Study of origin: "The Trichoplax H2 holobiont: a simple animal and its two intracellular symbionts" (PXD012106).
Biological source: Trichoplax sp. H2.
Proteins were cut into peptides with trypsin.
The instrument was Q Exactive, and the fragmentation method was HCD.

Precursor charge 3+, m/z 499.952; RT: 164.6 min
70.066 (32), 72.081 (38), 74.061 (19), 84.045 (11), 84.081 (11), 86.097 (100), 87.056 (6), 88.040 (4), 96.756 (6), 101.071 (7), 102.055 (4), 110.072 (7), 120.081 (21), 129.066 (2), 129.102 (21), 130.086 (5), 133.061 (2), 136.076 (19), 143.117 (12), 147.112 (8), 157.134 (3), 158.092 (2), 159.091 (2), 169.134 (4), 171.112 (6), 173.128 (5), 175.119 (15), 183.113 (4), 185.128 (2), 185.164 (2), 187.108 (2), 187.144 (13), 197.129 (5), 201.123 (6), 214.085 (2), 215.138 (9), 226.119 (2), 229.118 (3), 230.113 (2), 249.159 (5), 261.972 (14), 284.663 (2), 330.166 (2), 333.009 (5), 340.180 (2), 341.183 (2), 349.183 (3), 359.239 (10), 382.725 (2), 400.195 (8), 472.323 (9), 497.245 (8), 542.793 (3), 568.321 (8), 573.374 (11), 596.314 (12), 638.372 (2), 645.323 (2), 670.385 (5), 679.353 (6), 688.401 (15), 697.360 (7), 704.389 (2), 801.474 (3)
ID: NREPVTLDTLAIR 0.99
Modified residues: none | Monoisotopic mass: 1496.8311 Da | Bonds covered: 9 of 12 | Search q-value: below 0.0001 | Source protein: Small nuclear ribonucleoprotein Sm D1 (TRIADDRAFT_55621, B3RVE2) | Observed mass: 1496.834 Da | Stretches of unproven order: N1-E3, A11-I12
Fragment ions: immonium P 70.07, immonium V 72.08, immonium T 74.06, immonium E-H2O 84.05, immonium L/I 86.10, a1 87.06, immonium D 88.04, immonium E 102.06, int LA-CO 157.13, y1-NH3 158.09, int PV-CO 169.13, int VT-CO 173.13, y1 175.12, int VT-H2O 183.11, int LA 185.13, int TL-CO 187.14, int PV 197.13, int VT 201.12, int TL 215.14, int LD 229.12, int TLD 330.17, b6-H2O²⁺ 340.18, b6²⁺ 349.18, y3 359.24, b3 400.20, y4 472.32, b4 497.25, a5 568.32, y5 573.37, b5 596.31, y6-H2O 670.39, b6-H2O 679.35, y6 688.40, b6 697.36, y7 801.47